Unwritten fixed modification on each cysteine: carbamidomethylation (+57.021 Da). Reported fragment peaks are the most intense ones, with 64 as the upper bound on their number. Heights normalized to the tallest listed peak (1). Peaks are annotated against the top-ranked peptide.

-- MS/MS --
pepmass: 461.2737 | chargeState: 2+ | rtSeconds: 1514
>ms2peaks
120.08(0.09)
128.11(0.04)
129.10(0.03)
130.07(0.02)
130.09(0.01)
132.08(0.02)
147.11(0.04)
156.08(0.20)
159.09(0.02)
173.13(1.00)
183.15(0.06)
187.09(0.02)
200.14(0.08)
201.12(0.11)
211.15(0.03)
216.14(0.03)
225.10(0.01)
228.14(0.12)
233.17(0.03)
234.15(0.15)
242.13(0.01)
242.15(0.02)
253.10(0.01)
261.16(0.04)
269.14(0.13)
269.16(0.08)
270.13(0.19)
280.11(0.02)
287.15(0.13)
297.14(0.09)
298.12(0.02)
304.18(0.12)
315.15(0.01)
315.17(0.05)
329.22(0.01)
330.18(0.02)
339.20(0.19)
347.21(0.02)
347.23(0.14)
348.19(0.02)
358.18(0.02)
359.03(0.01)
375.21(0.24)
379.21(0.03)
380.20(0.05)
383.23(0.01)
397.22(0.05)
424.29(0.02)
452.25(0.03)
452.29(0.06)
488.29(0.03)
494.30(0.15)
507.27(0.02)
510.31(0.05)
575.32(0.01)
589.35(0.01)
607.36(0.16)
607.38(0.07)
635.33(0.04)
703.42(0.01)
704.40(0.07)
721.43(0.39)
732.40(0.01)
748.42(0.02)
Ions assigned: [(120.08, "F immonium"), (129.10, "y1-H2O"), (130.09, "y1-NH3"), (147.11, "y1"), (173.13, "a2"), (200.14, "int IN-CO"), (201.12, "b2"), (216.14, "y2-H2O"), (228.14, "int IN"), (233.17, "int LF-CO"), (234.15, "y2"), (261.16, "int LF"), (315.17, "b3"), (329.22, "y3-H2O"), (330.18, "int FLS-H2O"), (347.23, "y3"), (348.19, "int FLS"), (375.21, "int NLF"), (488.29, "int INLF"), (494.30, "y4"), (575.32, "b5"), (607.38, "y5"), (703.42, "y6-H2O"), (704.40, "y6-NH3"), (721.43, "y6")]
Peptide matches:
- SINLFLSK - 99%
Elemental formula: C43H72N10O12; Theoretical neutral mass: 920.5331 Da; Mass error: -0.3 ppm; Explained intensity: 58%; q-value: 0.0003; Protein match: Small ribosomal subunit protein uS2 (rpsB, Q1Q2J5); Protein's organism: Kuenenia stuttgartiensis; Measured neutral mass: 920.533 Da; Order taken from the database: S1-I2

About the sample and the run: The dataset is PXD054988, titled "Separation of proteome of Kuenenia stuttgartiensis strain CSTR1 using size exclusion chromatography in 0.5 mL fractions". The sample derives from Candidatus Kuenenia stuttgartensis. Peptides were generated by digestion with trypsin. The fragmentation method was HCD, and the measurements were made on Orbitrap Fusion.